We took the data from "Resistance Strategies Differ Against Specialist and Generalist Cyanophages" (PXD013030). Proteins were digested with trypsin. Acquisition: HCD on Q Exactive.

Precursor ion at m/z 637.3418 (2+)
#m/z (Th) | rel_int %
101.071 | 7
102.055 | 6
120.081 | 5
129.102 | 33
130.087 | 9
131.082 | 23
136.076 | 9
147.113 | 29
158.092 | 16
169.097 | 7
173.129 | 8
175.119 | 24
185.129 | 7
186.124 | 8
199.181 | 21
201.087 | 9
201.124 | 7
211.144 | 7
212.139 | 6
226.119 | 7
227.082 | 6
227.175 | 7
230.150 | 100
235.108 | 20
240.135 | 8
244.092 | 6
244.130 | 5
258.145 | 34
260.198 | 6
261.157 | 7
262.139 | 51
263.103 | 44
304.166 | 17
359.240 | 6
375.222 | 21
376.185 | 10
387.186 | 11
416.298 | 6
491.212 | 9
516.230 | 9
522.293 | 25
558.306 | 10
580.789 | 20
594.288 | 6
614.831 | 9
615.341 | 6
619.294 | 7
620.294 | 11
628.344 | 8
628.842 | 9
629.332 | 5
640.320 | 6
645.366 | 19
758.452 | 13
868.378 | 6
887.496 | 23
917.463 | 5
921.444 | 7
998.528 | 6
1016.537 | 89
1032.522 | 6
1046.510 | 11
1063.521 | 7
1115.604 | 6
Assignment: [Carbamidomethyl]-TVEEINDLKR
How sure: 80%
Neutral mass: 1272.669 Da
Peak identities:
* 102.055 = imm(E)
* 131.082 = a1
* 158.092 = y1-NH3
* 175.119 = y1
* 230.150 = a2
* 240.135 = b2-H2O
* 258.145 = b2
* 387.186 = b3
* 416.298 = y3
* 516.230 = b4
* 558.306 = y9 2+
* 645.366 = y5
* 758.452 = y6
* 887.496 = y7
* 998.528 = y8-H2O
* 1016.537 = y8
* 1115.604 = y9